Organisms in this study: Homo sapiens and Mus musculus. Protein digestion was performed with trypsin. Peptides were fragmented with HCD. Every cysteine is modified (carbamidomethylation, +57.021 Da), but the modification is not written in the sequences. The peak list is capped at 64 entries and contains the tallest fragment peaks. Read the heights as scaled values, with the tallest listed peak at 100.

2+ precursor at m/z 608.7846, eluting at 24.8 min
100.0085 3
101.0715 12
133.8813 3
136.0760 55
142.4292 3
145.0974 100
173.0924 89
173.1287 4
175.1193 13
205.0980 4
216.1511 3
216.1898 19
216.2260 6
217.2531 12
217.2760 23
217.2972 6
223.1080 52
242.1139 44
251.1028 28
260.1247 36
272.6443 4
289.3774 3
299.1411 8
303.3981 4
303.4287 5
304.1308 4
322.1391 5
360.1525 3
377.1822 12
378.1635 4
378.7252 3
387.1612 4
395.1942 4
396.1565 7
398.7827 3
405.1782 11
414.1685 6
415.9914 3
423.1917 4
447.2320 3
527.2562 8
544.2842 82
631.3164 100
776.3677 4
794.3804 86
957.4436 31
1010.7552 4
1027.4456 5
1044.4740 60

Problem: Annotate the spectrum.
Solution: 175.1193 y1+, 447.2320 y4+, 544.2842 y5+, 272.6443 y5++, 631.3164 y6+, 794.3804 y7+, 957.4436 y8+, 1044.4740 y9+, 173.0924 b2+, 260.1247 b3+, 423.1917 b4+, 527.2562 y5-NH3+, 776.3677 y7-H2O+, 1027.4456 y9-NH3+, 242.1139 b3-H2O+, 405.1782 b4-H2O+, 145.0974 a2+, 395.1942 a4+, 223.1080 SY-CO internal, 251.1028 SY internal, 304.1308 ASY-H2O internal, 322.1391 ASY internal, 396.1565 SYY-H2O internal, 414.1685 SYY internal, 101.0715 Imm-Q, 136.0760 Imm-Y

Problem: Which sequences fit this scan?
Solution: TASYYSPSGQR, near certain

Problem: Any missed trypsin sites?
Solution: None were missed.

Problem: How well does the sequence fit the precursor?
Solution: A theoretical m/z of 608.7833 puts the error at +2.2 ppm.

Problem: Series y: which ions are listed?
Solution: y1, y4, y5, y6, y7, y8 and y9.